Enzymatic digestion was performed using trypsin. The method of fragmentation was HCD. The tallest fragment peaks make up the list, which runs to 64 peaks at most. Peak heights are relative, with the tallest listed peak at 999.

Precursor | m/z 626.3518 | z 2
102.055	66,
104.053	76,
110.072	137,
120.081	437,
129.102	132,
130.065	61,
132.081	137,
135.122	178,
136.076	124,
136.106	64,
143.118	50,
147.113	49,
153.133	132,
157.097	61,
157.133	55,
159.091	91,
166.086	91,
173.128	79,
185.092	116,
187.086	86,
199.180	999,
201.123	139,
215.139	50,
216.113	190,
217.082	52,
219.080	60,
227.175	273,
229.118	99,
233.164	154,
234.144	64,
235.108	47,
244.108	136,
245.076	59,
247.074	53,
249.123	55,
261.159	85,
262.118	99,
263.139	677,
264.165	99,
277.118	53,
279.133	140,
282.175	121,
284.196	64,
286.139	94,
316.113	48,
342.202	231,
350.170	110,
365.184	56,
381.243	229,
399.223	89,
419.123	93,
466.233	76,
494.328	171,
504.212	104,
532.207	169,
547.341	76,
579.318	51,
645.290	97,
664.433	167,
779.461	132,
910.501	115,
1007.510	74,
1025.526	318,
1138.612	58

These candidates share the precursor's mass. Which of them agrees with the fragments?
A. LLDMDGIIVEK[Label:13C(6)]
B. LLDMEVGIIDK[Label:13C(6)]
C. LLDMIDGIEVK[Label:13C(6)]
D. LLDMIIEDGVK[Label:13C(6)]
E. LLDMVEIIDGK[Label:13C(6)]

A, namely LLDMDGIIVEK[Label:13C(6)]. Totals of matched b and y ions: 12 for A, 9 for B, 9 for C, 7 for D and 7 for E.

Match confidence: firm, 99%
What each peak is: 153.133 = y1, 282.175 = y2, 381.243 = y3, 494.328 = y4, 664.433 = y6, 779.461 = y7, 910.501 = y8, 1025.526 = y9, 1138.612 = y10, 227.175 = b2, 342.202 = b3, 645.290 = b6, 135.122 = y1-H2O, 136.106 = y1-NH3, 264.165 = y2-H2O, 1007.510 = y9-H2O, 199.180 = a2, 284.196 = GII internal, 286.139 = DGI internal, 399.223 = DGII internal, 419.123 = DMDG internal, 102.055 = immonium E, 104.053 = immonium M